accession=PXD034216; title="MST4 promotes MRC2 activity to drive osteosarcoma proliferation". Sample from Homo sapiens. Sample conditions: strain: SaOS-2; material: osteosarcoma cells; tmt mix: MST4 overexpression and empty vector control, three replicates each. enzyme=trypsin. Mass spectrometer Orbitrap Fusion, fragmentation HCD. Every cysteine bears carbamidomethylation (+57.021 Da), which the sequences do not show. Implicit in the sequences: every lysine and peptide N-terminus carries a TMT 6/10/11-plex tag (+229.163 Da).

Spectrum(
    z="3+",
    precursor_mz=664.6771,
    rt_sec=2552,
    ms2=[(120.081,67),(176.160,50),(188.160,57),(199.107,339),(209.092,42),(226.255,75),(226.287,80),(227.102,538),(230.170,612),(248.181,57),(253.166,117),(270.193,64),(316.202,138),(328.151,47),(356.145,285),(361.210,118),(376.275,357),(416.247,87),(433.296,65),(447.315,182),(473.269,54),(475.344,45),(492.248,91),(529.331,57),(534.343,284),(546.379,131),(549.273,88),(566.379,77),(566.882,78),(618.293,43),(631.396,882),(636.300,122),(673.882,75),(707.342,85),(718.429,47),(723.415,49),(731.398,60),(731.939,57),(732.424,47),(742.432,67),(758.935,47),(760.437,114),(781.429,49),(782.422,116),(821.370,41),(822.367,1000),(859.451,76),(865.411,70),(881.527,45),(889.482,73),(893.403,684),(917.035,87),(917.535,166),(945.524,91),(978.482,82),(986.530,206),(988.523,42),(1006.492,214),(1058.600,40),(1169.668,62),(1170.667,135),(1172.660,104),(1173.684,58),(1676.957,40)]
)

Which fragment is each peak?
b6 = 822.367, y4 = 631.396, b7 = 893.403, intact tag = 230.170, internal PE = 227.102, y1 = 376.275, internal PE-CO = 199.107, internal PEE = 356.145, y3 = 534.343, b8 = 1006.492, y7 = 986.530, y2 = 447.315, y4++ = 316.202, y9 = 1170.667, b4 = 636.300, b1 = 361.210, y5 = 760.437, b2 = 492.248, b3 = 549.273, b5 = 707.342, y6 = 889.482, a7 = 865.411, y5-H2O = 742.432, b4-H2O = 618.293, internal PE-H2O = 209.092

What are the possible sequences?
MMGSADALPEEPSAK
Chance of being right: 99%

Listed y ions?
y1, y2, y3, y4, y5, y6, y7 and y9.